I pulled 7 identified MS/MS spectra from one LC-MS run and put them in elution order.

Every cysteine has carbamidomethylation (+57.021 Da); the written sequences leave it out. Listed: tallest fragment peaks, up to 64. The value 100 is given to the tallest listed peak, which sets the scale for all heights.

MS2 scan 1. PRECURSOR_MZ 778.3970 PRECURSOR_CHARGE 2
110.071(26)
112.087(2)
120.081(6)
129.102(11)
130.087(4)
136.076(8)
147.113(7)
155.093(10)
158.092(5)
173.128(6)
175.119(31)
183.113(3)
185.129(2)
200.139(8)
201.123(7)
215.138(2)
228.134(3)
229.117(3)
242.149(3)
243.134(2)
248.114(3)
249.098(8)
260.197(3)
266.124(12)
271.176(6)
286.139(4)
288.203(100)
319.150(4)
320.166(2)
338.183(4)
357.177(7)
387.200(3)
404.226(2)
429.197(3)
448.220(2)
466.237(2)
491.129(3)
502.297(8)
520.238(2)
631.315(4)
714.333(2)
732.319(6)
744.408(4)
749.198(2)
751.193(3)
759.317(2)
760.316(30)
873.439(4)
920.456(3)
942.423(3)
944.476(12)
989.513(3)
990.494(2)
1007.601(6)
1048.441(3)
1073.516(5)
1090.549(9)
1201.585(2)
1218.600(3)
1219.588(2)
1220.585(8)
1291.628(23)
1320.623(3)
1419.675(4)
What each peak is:
- y1, 175.119
- y3, 387.200
- y9, 989.513
- y10, 1090.549
- y11, 1218.600
- b2, 201.123
- b3, 338.183
- b4, 466.237
- y1-NH3, 158.092
- y10-NH3, 1073.516
- y11-NH3, 1201.585
- b2-H2O, 183.113
- b3-H2O, 320.166
- a2, 173.128
- imm H, 110.071
- imm R-NH3, 112.087
- imm F, 120.081
Peptide call: ISHQTGPSITFPDR
Est. probability: 90%

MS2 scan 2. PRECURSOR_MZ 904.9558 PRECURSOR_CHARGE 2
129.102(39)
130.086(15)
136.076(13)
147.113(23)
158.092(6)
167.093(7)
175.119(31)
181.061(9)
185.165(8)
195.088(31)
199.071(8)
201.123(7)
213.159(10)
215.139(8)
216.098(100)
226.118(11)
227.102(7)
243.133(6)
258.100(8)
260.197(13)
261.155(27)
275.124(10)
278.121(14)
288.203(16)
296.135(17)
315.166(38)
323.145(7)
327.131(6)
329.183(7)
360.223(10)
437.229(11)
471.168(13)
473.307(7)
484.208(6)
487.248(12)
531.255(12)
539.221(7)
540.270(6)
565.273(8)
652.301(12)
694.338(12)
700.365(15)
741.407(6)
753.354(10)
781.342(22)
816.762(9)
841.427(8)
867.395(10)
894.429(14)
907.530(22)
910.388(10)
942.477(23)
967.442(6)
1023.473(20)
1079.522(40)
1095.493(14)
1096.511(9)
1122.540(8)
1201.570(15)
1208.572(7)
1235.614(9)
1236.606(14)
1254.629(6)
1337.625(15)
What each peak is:
- y1, 147.113
- y2, 260.197
- b2, 195.088
- b3, 296.135
- b7, 753.354
- b8, 867.395
- y1-H2O, 129.102
- y1-NH3, 130.086
- a2, 167.093
Peptide call: GHTVTQENPEEDVLLK
Est. probability: 90%

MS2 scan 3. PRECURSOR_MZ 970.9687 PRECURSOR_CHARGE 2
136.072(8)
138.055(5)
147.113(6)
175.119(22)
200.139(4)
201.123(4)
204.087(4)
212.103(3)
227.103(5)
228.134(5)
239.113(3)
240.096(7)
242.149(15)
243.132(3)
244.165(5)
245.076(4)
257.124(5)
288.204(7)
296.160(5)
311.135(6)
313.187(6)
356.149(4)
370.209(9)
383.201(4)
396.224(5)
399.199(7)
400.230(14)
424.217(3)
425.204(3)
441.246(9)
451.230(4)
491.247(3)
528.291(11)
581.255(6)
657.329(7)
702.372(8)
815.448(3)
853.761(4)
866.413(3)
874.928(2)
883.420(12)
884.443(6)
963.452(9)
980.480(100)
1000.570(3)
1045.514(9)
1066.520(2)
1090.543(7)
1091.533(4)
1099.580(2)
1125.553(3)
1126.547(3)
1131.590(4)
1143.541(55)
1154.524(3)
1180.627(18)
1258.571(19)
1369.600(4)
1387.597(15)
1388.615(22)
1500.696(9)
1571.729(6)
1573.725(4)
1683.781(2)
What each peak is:
- y1, 175.119
- y3, 400.230
- y4, 528.291
- y5, 657.329
- y7, 883.420
- y8, 980.480
- y9, 1143.541
- y10, 1258.571
- y11, 1387.597
- y12, 1500.696
- y13, 1571.729
- b2, 242.149
- b3, 370.209
- b4, 441.246
- y3-NH3, 383.201
- y8-NH3, 963.452
- y11-H2O, 1369.600
- b4-NH3, 424.217
- int(PE), 227.103
- int(IE), 243.132
- int(ED), 245.076
- int(QQ), 257.124
- int(QAI), 313.187
- int(PPEEQ), 581.255
Peptide call: LQQAIEDYPPEEQPQR
Est. probability: 99%

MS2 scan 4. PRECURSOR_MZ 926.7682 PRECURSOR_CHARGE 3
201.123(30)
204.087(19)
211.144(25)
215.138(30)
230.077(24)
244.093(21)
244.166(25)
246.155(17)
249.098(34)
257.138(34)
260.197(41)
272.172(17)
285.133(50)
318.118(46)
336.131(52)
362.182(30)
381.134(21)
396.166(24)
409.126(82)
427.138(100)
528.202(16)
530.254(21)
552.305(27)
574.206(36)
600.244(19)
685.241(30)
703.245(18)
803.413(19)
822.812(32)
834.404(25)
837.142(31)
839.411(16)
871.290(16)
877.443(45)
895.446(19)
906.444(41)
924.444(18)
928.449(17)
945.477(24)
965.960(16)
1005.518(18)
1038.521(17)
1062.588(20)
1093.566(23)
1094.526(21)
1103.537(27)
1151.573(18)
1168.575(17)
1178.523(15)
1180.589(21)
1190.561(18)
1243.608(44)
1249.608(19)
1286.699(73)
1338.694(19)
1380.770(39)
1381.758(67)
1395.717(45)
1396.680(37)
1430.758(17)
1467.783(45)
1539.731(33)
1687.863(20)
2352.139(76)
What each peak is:
- y2, 260.197
- y4, 552.305
- y11, 1380.770
- y12, 1467.783
- y14, 1687.863
- y16++, 945.477
- y18++, 1038.521
- y20, 2352.139
- b3, 427.138
- b4, 574.206
- b5, 703.245
- b20++, 1178.523
- y19-NH3++, 1094.526
- b3-H2O, 409.126
- b5-H2O, 685.241
- b7-H2O, 871.290
Peptide call: ECHFEADTTGYSPLHRPLDEYIK
Est. probability: 90%

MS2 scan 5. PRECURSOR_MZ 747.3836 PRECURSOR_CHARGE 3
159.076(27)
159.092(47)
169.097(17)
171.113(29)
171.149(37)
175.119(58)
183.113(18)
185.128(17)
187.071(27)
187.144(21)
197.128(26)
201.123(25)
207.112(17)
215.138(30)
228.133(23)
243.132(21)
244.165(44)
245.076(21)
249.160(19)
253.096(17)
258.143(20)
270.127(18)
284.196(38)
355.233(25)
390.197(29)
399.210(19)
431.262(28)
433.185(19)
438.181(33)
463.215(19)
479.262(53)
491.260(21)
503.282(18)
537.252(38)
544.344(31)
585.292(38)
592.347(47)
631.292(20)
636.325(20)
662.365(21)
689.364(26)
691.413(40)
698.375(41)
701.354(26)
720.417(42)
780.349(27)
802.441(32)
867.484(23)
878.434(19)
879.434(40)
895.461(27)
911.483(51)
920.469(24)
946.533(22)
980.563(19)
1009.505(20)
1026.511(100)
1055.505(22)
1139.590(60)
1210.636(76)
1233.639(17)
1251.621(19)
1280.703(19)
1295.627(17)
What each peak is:
- y3, 438.181
- y4, 537.252
- y5, 636.325
- y8, 920.469
- b2, 243.132
- b4, 479.262
- b5, 592.347
- b11, 1233.639
- y19-NH3++, 1055.505
- a2, 215.138
Peptide call: IEVHIPTPMNTSGVQVVCMK
Est. probability: 90%

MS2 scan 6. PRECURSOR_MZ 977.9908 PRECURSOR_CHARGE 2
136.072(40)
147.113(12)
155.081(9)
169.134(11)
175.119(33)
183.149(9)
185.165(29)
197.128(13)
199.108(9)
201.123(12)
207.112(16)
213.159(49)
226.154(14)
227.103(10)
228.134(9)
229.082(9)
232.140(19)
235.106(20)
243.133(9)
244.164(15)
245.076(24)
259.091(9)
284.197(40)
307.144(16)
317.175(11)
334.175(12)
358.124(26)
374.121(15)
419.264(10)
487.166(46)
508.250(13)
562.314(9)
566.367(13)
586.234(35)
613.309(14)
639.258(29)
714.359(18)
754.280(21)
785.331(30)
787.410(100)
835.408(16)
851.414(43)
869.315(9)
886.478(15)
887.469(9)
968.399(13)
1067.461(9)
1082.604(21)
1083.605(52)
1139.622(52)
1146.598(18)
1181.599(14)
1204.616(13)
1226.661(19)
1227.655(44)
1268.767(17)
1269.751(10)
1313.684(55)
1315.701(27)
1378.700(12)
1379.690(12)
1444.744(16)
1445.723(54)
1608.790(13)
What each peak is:
- y1, 175.119
- y2, 232.140
- y4, 508.250
- y7, 851.414
- y10, 1146.598
- b2, 213.159
- b3, 284.197
- y7-CH4SO, 787.410
- y8-CH4SO, 886.478
- y10-CH4SO, 1082.604
- y11-CH4SO, 1139.622
- y13-CH4SO, 1313.684
- a2, 185.165
Peptide call: LVAYMSSGPVVPM[Oxidation]VFEGR
Est. probability: 90%

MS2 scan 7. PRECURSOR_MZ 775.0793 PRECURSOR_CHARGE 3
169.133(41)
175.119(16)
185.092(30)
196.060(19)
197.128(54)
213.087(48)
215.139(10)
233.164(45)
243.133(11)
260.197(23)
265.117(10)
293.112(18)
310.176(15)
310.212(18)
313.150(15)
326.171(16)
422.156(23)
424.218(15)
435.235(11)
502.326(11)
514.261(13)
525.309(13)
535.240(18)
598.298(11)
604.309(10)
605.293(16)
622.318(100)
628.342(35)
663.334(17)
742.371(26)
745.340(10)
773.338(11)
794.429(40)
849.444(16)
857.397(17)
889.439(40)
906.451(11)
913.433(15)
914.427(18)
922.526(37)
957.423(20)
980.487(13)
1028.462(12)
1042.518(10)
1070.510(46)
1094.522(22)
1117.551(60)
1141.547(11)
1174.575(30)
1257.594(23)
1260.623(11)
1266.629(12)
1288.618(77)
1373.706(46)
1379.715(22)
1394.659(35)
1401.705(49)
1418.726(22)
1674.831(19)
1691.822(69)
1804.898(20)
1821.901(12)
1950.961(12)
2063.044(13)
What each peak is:
- y2, 260.197
- y4, 502.326
- y6, 794.429
- y7, 922.526
- b7, 889.439
- b9, 1117.551
- b10, 1174.575
- b11, 1288.618
- b12, 1401.705
- b15, 1821.901
- b16, 1950.961
- b5-NH3, 628.342
- a2, 233.164
- a11, 1260.623
- a12, 1373.706
- int(YEE), 422.156
- int(DLRE), 514.261
- int(YEEL), 535.240
Peptide call: FIDLREDLDGNIKYEELIK
Est. probability: 99%
Apparently also in the isolation window: DPIPVLPTVHYNMGGIPTNYK, charge 3, m/z 776.07; its peaks: b2 213.087, y2 310.176, b3 326.171, y3 424.218, y5 622.318, y8 849.444, y9 980.487, y11 1257.594, y12 1394.659, y15 1691.822, y16 1804.898

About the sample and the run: Biological source: Schistosoma mansoni. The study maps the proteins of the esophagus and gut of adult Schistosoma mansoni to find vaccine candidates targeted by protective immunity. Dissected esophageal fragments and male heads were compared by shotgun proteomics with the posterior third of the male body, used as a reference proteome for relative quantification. Sample conditions: material: male head; time: adult, 45 days after mouse infection; sex: male. Cleavage enzyme: trypsin.